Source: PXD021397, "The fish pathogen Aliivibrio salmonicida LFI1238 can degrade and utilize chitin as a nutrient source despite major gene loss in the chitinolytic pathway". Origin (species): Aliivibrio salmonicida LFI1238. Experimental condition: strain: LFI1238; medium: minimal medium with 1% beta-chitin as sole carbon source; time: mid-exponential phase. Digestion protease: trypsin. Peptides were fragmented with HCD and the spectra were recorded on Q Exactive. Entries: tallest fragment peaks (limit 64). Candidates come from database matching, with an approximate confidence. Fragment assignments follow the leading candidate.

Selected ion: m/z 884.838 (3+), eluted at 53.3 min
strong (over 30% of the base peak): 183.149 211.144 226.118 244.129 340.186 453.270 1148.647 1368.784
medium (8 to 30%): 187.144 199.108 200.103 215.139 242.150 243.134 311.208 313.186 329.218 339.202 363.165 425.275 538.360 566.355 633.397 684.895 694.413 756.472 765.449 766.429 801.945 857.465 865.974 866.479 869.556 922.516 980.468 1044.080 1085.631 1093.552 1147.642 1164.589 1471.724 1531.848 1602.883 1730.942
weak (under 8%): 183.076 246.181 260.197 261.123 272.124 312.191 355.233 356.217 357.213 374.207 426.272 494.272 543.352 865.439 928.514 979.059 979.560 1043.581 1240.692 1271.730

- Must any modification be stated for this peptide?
  No modification to report.

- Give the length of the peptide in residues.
  The peptide has 25 residues.

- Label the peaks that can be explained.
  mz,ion
1368.784,y13
226.118,b3-H2O
244.129,b3
340.186,int PLE
453.270,int LPLE
1148.647,y21++
211.144,int LP
183.149,int LP-CO
1531.848,y14
684.895,y13++
339.202,b4-H2O
1602.883,y15
766.429,y14++
1085.631,y10
200.103,int QA
566.355,int PLELL
313.186,int LQA
857.465,y16-NH3++
199.108,int PT
756.472,y7
866.479,y16++ iso1
243.134,int LE
1730.942,y16
801.945,y15++
922.516,y17++
242.150,int LQ
694.413,int PLELLQ
865.974,y16++
425.275,int TLPL
1044.080,y19++ iso1
329.218,a4
215.139,y4-NH3++
363.165,int QAY
869.556,y8
1271.730,y12
356.217,int LEL
979.560,y18++ iso1
426.272,y8-H2O++
543.352,y5
357.213,b4
355.233,int LLQ
261.123,int YP
246.181,y2
312.191,int TLP
1043.581,y19++
979.059,y18++

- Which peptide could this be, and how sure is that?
  * AATLPLELLQAYPSVSEIGRPTVVK - very high
Another precursor seems to contribute: AHYVLM(ox)NVESEQAAIDELETAFR, 3+, precursor 884.76. Ions: y4 494.272, y7 865.439, y8 980.468, y9 1093.552, y10 1164.589